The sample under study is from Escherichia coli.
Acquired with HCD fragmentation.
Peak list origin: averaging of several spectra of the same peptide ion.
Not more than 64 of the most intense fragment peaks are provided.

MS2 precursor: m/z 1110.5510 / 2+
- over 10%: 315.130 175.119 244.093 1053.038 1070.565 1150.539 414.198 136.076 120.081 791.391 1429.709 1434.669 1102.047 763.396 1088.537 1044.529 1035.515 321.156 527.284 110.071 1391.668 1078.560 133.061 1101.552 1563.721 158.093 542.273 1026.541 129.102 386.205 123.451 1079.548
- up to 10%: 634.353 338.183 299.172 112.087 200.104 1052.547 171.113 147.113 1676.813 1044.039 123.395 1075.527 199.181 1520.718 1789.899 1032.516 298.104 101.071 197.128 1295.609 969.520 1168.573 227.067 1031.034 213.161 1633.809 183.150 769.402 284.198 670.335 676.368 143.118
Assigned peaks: y1 +R (175.119), y2 +Y (338.183), y4 +GF (542.273), y5 +Q (670.335), y6 +V (769.402), y8 +VT (969.520), y9 +T (1070.565), y12 +PFD (1429.709), y18^2 (1053.038), b2 +DQ (244.093), b3 +A (315.130), b4 +V (414.198), b5 +L (527.284), b7 +IE[+21.9819] (791.391), b9 +PF (1035.515), b10 +D (1150.539), y1-NH3 (158.093), y2-NH3 (321.156), y9-H2O (1052.547), y10-NH3 (1168.573), y13-NH3 (1563.721), y18-H2O^2 (1044.039), y18-NH3^2 (1044.529), b2-NH3 (227.067), b3-NH3 (298.104), b13-NH3 (1434.669), a4 (386.205), a7 (763.396), p-H2O^2 (1101.552), p-NH3^2 (1102.047), AV-CO internal (143.118), AV internal (171.113), QA internal (200.104), VL internal (213.161), AVL internal (284.198), QAV internal (299.172), imm Q (101.071), imm R-NH3 (112.087), imm F (120.081), imm Y (136.076)
Peptide call: DQAVLIEPFDTVTVQGFYR with a sodium ion in place of a proton (+21.982 Da) (unlocalised) 0.99
Source protein: Protein YdgH (ydgH, P76177)
Location: 113-131
Taxon: Escherichia coli